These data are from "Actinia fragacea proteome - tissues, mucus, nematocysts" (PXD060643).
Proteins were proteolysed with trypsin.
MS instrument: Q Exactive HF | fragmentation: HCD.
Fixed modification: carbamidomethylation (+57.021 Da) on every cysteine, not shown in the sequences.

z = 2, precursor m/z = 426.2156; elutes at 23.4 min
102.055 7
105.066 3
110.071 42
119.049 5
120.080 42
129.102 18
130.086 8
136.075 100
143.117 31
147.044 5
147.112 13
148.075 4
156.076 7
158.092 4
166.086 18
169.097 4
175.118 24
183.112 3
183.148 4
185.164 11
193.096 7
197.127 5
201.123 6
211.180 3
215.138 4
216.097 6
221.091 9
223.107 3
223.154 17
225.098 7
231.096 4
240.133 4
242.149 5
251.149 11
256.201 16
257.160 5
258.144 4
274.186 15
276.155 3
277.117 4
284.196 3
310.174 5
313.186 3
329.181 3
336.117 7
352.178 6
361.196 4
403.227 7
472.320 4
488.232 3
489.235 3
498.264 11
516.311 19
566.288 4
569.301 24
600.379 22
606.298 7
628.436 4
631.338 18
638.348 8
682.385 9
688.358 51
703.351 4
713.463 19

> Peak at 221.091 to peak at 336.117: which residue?
Taking the difference yields 115.026, in agreement with aspartate (D), residue mass 115.027.

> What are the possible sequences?
YGDLEVR - 0.99

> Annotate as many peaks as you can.
imm E = 102.055 | imm Y = 136.075 | y1-NH3 = 158.092 | y1 = 175.118 | a2 = 193.096 | b2 = 221.091 | y2-NH3 = 257.160 | y2 = 274.186 | b3 = 336.117 | y3 = 403.227 | y4 = 516.311 | y5 = 631.338 | y6 = 688.358

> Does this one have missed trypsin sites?
No missed cleavages.

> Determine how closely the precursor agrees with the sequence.
The mass error is -2.2 ppm, as the calculated m/z is 426.2165.